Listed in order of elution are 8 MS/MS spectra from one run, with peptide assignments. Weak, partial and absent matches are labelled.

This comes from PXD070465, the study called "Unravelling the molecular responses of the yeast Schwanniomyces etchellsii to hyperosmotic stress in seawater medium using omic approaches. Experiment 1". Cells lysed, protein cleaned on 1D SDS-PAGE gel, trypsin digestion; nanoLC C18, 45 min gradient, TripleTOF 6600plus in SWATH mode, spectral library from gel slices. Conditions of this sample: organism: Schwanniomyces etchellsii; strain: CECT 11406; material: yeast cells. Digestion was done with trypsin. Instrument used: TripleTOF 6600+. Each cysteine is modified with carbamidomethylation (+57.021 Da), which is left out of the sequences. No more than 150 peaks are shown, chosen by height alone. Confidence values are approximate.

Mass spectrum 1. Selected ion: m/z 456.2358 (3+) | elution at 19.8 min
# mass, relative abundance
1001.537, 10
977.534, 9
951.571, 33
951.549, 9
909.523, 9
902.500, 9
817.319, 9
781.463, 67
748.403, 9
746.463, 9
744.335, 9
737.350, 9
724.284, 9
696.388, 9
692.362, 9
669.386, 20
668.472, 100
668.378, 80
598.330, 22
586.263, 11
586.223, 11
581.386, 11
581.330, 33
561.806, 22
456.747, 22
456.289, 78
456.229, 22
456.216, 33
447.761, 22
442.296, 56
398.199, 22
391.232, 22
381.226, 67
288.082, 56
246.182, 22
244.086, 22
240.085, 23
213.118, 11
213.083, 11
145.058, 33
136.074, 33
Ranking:
#1 DGDGAGLLSSLPHK (0.45)
#2 DGDGAGLLSSIPHK (0.45)
I/L variants: identical fragment masses.
Annotation for the leading candidate: y6 668.378, y3 381.226, y7 781.463, b3 288.082, a2 145.058, y5 581.330, y9 951.571, y7(2+) 391.232, y6 isotope 669.386

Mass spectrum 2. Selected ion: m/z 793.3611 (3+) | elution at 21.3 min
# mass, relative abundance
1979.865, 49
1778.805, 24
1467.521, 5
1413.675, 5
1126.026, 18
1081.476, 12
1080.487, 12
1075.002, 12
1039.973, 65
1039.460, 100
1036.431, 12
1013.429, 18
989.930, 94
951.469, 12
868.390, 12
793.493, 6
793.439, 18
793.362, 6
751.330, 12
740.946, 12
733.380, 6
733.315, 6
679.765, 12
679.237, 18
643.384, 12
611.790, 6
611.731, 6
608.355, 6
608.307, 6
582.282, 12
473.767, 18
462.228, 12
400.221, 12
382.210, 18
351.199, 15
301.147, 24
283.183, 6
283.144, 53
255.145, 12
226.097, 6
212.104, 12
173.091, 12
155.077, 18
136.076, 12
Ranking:
#1 GATAVAEYDYEKEEDNELGFK (0.90)
Annotation: y17(2+) 1039.460, y16(2+) 989.930, b4-H2O 283.144, y14 1778.805, b4 301.147, b5-H2O 382.210, y3 351.199, imm. Y 136.076, int. AT 173.091, b3-H2O 212.104, b5 400.221, b7-H2O 582.282, y18(2+) 1075.002, y9 1080.487, precursor(3+) 793.362

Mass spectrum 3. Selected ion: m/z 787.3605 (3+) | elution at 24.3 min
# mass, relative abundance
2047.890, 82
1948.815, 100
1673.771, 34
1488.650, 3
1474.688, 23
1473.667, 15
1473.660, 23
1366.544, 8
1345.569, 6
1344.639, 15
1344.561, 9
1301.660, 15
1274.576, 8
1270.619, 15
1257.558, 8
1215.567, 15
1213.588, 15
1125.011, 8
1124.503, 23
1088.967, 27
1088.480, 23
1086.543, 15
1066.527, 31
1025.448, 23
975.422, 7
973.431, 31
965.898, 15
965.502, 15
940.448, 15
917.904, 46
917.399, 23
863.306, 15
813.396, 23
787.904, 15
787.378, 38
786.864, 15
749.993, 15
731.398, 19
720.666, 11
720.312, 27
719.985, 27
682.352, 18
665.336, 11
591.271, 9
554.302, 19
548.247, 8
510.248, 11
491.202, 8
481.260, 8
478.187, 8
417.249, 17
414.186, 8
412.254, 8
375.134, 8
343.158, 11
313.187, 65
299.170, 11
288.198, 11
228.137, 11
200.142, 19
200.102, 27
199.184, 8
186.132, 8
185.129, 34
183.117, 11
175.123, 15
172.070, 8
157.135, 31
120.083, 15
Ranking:
#1 LAQVDCTVEEELCMQHEIR (0.99)
Annotation: y15 1948.815, y16 2047.890, b3 313.187, y14(2+) isotope 917.904, b2 185.129, y13 1673.771, a2 157.135, y7 973.431, int. AQ 200.102, y17(2+) 1088.480, y6 813.396, y14(2+) 917.399, y11 1473.660, y4 554.302, y5 682.352, y3 417.249, y15-H2O(2+) 965.898, y9 1215.567, y2 288.198, int. AQV 299.170, int. QVD 343.158, b5-NH3 510.248, y5-NH3 665.336, b2 isotope 186.132, int. VDC 375.134, b4 412.254, b11 1274.576

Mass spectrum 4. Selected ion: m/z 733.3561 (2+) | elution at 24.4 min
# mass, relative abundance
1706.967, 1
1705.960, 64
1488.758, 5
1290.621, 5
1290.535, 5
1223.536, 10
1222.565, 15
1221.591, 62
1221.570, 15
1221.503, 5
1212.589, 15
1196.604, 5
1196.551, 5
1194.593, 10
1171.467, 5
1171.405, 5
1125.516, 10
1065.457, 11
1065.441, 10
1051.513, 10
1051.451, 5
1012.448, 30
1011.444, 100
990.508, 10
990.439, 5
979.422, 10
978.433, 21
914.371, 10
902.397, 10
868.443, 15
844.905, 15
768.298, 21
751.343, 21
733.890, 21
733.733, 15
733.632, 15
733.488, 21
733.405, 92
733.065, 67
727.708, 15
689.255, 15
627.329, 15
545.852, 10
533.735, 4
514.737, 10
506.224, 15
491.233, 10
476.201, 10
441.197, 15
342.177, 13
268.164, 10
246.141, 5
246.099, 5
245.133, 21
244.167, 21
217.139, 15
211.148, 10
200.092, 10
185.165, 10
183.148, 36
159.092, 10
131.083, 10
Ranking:
#1 MLPLPYYNDDPK (0.90)
Annotation: y8 1011.444, y8 isotope 1012.448, y2 244.167, b2 245.133, a2 217.139, y8(2+) 506.224, y10 1221.570, b10 1222.565, y7 914.371

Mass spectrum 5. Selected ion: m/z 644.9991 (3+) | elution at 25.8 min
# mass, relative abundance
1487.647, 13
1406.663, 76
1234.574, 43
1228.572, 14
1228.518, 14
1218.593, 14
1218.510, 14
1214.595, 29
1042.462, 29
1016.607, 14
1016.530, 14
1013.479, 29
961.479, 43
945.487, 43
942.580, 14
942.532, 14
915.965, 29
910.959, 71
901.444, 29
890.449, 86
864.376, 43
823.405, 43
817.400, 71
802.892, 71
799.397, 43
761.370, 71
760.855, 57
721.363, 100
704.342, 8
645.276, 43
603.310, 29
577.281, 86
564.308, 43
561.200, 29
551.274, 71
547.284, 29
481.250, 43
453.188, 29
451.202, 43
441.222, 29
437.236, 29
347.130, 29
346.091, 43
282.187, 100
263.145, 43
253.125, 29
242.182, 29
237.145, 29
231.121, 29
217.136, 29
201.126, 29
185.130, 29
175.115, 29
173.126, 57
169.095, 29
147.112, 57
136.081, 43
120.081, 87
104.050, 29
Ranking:
#1 ISVLNATSDAAGVMHGYVK (0.90)
Annotation: y8 890.449, y14 1406.663, y16(2+) 817.400, y1 147.112, a2 173.126, y15(2+) 760.855, y9(2+) 481.250, y9 961.479, y12 1234.574, imm. M 104.050, b2 201.126, y5 603.310, y18-H2O(2+) 901.444

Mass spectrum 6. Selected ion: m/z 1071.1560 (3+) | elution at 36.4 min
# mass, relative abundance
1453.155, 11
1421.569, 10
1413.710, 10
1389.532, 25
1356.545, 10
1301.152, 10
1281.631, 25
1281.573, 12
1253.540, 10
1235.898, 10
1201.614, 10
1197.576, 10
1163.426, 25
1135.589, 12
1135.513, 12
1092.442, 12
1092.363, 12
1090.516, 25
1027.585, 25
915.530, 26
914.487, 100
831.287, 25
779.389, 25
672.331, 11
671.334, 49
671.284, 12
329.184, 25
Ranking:
#1 YHDEDGNFNAPEFEYINEIPPIFTDPK (0.60)
Annotation: y8 914.487, int. PPIFTD 671.334, b7 831.287, y9 1027.585, b10 1163.426, b12 1389.532, int. PPIFTD isotope 672.331

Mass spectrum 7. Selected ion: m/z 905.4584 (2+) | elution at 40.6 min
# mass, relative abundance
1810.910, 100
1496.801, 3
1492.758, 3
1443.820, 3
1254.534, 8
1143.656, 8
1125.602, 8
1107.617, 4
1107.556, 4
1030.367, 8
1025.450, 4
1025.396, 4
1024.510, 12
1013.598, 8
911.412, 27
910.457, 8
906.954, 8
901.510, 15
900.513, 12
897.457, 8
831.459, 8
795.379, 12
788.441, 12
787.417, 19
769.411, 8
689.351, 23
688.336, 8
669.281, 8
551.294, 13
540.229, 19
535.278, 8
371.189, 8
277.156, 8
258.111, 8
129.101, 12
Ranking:
#1 [-17.0265]-QADEIEQILVHQFTR (0.90)
Annotation: y6 787.417, b5 540.229, y4 551.294, y7 900.513, y8 1013.598, b6 669.281, y6-H2O 769.411

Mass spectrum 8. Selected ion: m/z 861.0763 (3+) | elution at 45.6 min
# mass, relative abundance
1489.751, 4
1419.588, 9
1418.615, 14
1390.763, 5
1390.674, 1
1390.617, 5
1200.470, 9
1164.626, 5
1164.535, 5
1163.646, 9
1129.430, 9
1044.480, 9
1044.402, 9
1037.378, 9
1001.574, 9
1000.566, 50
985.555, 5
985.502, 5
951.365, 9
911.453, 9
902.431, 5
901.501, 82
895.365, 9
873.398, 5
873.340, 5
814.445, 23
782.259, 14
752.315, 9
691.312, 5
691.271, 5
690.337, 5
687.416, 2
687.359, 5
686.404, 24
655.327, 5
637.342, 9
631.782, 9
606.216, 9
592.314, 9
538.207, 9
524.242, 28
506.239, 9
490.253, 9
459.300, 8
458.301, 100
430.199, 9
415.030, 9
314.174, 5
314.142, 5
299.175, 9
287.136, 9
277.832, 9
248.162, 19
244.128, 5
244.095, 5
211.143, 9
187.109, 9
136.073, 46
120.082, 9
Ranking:
#1 FSFAAIEDYMENYVSQDIPLTK (0.90)
Annotation: y4 458.301, y8 901.501, y9 1000.566, imm. Y 136.073, b5 524.242, y6 686.404, y2 248.162, b12 1418.615, imm. F 120.082, int. VS 187.109, int. VSQD 430.199, b6 637.342, y9 isotope 1001.574, b9 1044.480, y10 1163.646, b5-H2O 506.239, y4 isotope 459.300, int. EN 244.095, int. AIE 314.174, a12 1390.617